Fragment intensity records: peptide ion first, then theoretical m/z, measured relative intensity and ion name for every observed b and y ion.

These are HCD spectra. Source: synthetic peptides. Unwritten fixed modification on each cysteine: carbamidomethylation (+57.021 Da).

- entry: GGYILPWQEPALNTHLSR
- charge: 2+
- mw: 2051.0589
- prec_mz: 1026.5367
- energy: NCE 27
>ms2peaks
* <p m="774.900" h="100"/> [y13++]
* <p m="1548.792" h="68"/> [y13]
* <p m="391.198" h="41"/> [b4]
* <p m="1008.559" h="35"/> [y9]
* <p m="831.442" h="23"/> [y14++]
* <p m="1137.601" h="17"/> [y10]
* <p m="278.114" h="14"/> [b3]
* <p m="504.282" h="13"/> [b5]
* <p m="1265.660" h="10"/> [y11]
* <p m="1044.515" h="7"/> [b9]
* <p m="1661.876" h="5"/> [y14]
* <p m="1451.739" h="3"/> [y12]
* <p m="727.385" h="3"/> [y6]
* <p m="787.414" h="3"/> [b7]
* <p m="613.342" h="3"/> [y5]
* <p m="887.984" h="2"/> [y15++]
* <p m="262.151" h="2"/> [y2]
* <p m="915.472" h="2"/> [b8]
* <p m="375.235" h="2"/> [y3]
* <p m="175.119" h="1"/> [y1]
$$$$

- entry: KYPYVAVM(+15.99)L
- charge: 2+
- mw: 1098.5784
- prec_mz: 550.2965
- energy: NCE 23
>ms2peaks
* <p m="821.456" h="100"/> [b7]
* <p m="279.137" h="98"/> [y2]
* <p m="484.749" h="65"/> [b8++]
* <p m="722.387" h="39"/> [b6]
* <p m="651.350" h="36"/> [b5]
* <p m="968.491" h="35"/> [b8]
* <p m="411.231" h="28"/> [b7++]
* <p m="808.427" h="28"/> [y7]
* <p m="449.243" h="24"/> [y4]
* <p m="292.166" h="20"/> [b2]
* <p m="378.206" h="18"/> [y3]
* <p m="132.102" h="15"/> [y1]
* <p m="361.697" h="8"/> [b6++]
* <p m="552.282" h="8"/> [b4]
* <p m="548.311" h="7"/> [y5]
* <p m="711.375" h="4"/> [y6]
* <p m="971.491" h="3"/> [y8]
* <p m="389.218" h="2"/> [b3]
$$$$

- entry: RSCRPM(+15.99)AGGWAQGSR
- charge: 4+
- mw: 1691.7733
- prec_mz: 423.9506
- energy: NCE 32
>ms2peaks
* <p m="319.172" h="100"/> [y3]
* <p m="447.231" h="69"/> [y4]
* <p m="495.224" h="59"/> [b9++]
* <p m="588.263" h="57"/> [b10++]
* <p m="518.268" h="23"/> [y5]
* <p m="175.119" h="23"/> [y1]
* <p m="623.782" h="20"/> [b11++]
* <p m="262.151" h="13"/> [y2]
* <p m="466.713" h="7"/> [b8++]
* <p m="160.090" h="5"/> [y3++]
* <p m="224.119" h="4"/> [y4++]
* <p m="392.511" h="2"/> [b10+++]
* <p m="989.440" h="2"/> [b9]
$$$$

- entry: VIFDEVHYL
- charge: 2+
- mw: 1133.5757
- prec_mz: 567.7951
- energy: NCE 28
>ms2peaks
* <p m="922.430" h="100"/> [y7]
* <p m="213.160" h="34"/> [b2]
* <p m="432.224" h="23"/> [y3]
* <p m="775.362" h="19"/> [y6]
* <p m="1035.515" h="9"/> [y8]
* <p m="660.335" h="8"/> [y5]
* <p m="531.293" h="5"/> [y4]
* <p m="461.719" h="5"/> [y7++]
* <p m="295.165" h="2"/> [y2]
* <p m="518.261" h="2"/> [y8++]
* <p m="360.228" h="1"/> [b3]
* <p m="840.425" h="1"/> [b7]
* <p m="604.298" h="1"/> [b5]
* <p m="132.102" h="1"/> [y1]
* <p m="475.255" h="1"/> [b4]
* <p m="1003.488" h="1"/> [b8]
* <p m="703.366" h="1"/> [b6]
$$$$

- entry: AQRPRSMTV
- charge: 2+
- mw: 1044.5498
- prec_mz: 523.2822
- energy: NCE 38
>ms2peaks
* <p m="690.360" h="100"/> [y6]
* <p m="200.103" h="32"/> [b2]
* <p m="219.134" h="31"/> [y2]
* <p m="356.204" h="29"/> [b3]
* <p m="305.183" h="23"/> [b5++]
* <p m="423.734" h="22"/> [y7++]
* <p m="464.743" h="19"/> [b8++]
* <p m="118.086" h="17"/> [y1]
* <p m="348.699" h="11"/> [b6++]
* <p m="414.219" h="9"/> [b7++]
* <p m="487.764" h="5"/> [y8++]
* <p m="593.308" h="4"/> [y5]
* <p m="846.461" h="3"/> [y7]
$$$$

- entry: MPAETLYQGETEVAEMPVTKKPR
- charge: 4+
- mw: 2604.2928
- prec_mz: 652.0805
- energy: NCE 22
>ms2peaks
* <p m="836.440" h="100"/> [y15++]
* <p m="578.829" h="98"/> [y10++]
* <p m="628.363" h="98"/> [y11++]
* <p m="643.312" h="85"/> [b6]
* <p m="743.408" h="70"/> [y13++]
* <p m="692.884" h="51"/> [y12++]
* <p m="806.375" h="34"/> [b7]
* <p m="495.941" h="29"/> [y13+++]
* <p m="543.310" h="28"/> [y9++]
* <p m="900.470" h="24"/> [y16++]
* <p m="934.434" h="24"/> [b8]
* <p m="1120.498" h="19"/> [b10]
* <p m="557.963" h="18"/> [y15+++]
* <p m="478.789" h="16"/> [y8++]
* <p m="1350.588" h="12"/> [b12]
* <p m="991.455" h="10"/> [b9]
* <p m="600.649" h="10"/> [y16+++]
* <p m="807.930" h="9"/> [y14++]
* <p m="1221.546" h="9"/> [b11]
* <p m="655.003" h="9"/> [y17+++]
$$$$

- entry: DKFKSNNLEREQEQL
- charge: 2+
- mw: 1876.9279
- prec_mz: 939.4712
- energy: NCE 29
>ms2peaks
* <p m="873.924" h="100"/> [b14++]
* <p m="931.448" h="97"/> [y7]
* <p m="881.958" h="68"/> [y14++]
* <p m="809.895" h="68"/> [b13++]
* <p m="1359.650" h="44"/> [y11]
* <p m="817.910" h="44"/> [y13++]
* <p m="391.198" h="43"/> [b3]
* <p m="744.376" h="41"/> [y12++]
* <p m="244.129" h="31"/> [b2]
* <p m="745.373" h="28"/> [b12++]
* <p m="802.405" h="27"/> [y6]
* <p m="519.293" h="19"/> [b4]
* <p m="1272.618" h="17"/> [y10]
* <p m="1158.575" h="13"/> [y9]
* <p m="1044.532" h="12"/> [y8]
* <p m="1076.537" h="11"/> [b9]
* <p m="1487.745" h="10"/> [y12]
* <p m="606.325" h="10"/> [b5]
* <p m="260.160" h="10"/> [y2]
* <p m="947.495" h="9"/> [b8]
* <p m="1232.638" h="6"/> [b10]
* <p m="681.344" h="5"/> [b11++]
* <p m="389.203" h="5"/> [y3]
* <p m="720.367" h="5"/> [b6]
* <p m="517.262" h="4"/> [y4]
* <p m="834.410" h="4"/> [b7]
* <p m="1361.681" h="4"/> [b11]
$$$$